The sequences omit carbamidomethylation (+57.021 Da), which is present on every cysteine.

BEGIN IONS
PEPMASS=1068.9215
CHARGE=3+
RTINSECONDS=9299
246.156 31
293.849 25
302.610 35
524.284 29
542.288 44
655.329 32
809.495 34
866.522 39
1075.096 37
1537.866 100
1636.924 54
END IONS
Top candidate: AATAAGVMVVNAPTSNIVSAAELTVGHILSLAR (60%)
Observed mass: 3203.743 Da
Assignments: 246.156 = y2, 524.284 = b7-18, 542.288 = b7, 655.329 = b8-18, 809.495 = y7, 866.522 = y8, 1075.096 = y21^2, 1537.866 = y15, 1636.924 = y16

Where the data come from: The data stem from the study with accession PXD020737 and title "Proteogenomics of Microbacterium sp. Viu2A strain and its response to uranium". Sample organism: Microbacterium sp. Sample details: strain: Viu2A. Proteolytic enzyme: trypsin. The measurements were made on Q Exactive HF.